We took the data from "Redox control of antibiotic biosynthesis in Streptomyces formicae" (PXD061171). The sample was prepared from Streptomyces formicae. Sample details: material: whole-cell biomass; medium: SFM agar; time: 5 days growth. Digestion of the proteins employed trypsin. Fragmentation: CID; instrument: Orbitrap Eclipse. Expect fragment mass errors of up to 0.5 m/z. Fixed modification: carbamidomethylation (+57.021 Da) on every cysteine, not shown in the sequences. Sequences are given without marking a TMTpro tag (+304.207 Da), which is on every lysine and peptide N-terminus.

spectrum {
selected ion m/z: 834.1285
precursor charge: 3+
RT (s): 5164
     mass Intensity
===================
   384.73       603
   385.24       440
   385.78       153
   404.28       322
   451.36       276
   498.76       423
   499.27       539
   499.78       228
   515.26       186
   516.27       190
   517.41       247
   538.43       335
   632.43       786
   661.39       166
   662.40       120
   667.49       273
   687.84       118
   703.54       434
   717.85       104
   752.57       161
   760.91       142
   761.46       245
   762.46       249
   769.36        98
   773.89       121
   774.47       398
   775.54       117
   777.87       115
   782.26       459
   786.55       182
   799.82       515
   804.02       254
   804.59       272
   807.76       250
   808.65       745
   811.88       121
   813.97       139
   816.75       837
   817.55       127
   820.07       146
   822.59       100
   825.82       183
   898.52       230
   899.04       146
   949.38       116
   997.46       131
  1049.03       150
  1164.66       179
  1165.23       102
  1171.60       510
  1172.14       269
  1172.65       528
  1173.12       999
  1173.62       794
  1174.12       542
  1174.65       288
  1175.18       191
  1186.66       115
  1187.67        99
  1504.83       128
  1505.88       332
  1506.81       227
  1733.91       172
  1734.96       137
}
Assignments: 515.26 = y4+ | 384.73 = y6++ +PR | 498.76 = y8++ +VE | 404.28 = y10+++ +VD | 661.39 = b4+ | 774.47 = b5+ +L | 1504.83 = b12+ | 1173.62 = b9-H2O+ | 775.54 = b5+ 13C
Candidate peptides:
1) TGVVLGTVCVVDVEPRPWGR 0.90
Modifications: only the fixed ones
Chemical formula: C105[13C]7H183N29[15N]2O31S
Theoretical neutral mass: 2499.3593 Da
Backbone bonds with an ion: 6 of 19
Order not shown by the fragments: T1-V4, G6-V10, V11-D12, V13-E14, P15-R16, P17-R20